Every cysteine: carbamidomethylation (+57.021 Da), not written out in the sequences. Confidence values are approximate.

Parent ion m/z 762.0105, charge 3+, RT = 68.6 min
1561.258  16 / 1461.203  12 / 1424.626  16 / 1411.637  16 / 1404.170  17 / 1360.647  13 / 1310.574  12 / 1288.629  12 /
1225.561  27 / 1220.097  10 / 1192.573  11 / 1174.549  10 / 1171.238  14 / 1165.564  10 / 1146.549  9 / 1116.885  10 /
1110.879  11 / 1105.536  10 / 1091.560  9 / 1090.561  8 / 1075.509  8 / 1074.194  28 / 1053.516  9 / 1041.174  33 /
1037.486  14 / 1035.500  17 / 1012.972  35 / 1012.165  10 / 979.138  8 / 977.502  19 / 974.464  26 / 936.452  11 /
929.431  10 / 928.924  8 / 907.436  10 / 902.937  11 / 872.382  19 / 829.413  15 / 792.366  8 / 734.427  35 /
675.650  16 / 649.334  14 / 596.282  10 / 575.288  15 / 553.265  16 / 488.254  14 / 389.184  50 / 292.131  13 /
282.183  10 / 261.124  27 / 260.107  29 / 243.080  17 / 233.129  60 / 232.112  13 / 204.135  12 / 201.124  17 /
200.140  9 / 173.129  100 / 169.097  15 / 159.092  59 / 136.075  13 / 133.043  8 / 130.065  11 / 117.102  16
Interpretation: VCPAICTAWGDSHYISFDGK
Conf.: near certain
Formula: C101H146N26O31S2
Calculated mass: 2283.0089 Da
Mass error: +0.3 ppm
Intensity explained: 30%
Bond coverage: 10 of 19
Stretches of unproven order: V1-C2, P3-A4, T7-A8, G10-D11, S12-H13, Y14-I15, S16-D18, G19-K20
Ions assigned: 133.043 is immonium C(cam), 136.075 is immonium Y, 159.092 is immonium W, 204.135 is y(2), 232.112 is a(2), 260.107 is b(2), 282.183 is internal PAI, 553.265 is y(5), 675.650 is y(18)³⁺, 792.366 is y(14)²⁺, 829.413 is y(7), 872.382 is y(15)²⁺, 928.924 is y(16)²⁺, 929.431 is y(16)²⁺ 13C, 1012.972 is y(18)²⁺, 1035.500 is y(9)-H2O, 1053.516 is y(9), 1225.561 is y(11), 1411.637 is y(12)

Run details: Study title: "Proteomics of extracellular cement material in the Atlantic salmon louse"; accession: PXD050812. This sample is of Lepeophtheirus salmonis origin. The study characterises major vault protein paralogues in the salmon louse and their expression across tissues. A single gel band at about 100 kDa from cement of adult female lice was analysed by proteomics to identify the protein. Digestion: trypsin. Spectra from Orbitrap Eclipse, fragmentation method HCD.